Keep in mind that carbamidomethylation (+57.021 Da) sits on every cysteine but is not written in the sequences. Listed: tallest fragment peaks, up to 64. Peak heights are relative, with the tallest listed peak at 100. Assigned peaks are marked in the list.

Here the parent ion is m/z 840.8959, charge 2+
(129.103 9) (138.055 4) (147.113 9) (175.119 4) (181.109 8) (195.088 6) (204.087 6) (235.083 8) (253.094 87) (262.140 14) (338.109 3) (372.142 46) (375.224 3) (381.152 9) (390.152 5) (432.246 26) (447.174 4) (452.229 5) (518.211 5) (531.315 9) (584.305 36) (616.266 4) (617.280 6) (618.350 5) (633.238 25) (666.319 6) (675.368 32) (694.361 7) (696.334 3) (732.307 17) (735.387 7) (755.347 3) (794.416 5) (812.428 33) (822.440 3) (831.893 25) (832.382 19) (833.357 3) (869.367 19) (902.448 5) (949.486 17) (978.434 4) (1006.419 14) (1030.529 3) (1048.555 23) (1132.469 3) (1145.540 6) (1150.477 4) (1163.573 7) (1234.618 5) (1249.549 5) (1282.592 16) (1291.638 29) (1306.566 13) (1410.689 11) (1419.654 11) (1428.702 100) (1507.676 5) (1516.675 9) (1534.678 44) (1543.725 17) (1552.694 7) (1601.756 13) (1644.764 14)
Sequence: no confident match
Measured neutral mass: 1679.777 Da

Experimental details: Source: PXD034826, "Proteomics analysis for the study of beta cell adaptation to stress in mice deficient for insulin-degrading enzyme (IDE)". The sample originates from Mus musculus. Sample conditions: strain: NOD; material: pancreatic islets. Protein digestion was performed with trypsin. Run on timsTOF. Peaks come from MaxQuant's processed lists, in which most multiply charged fragments are given as 1+.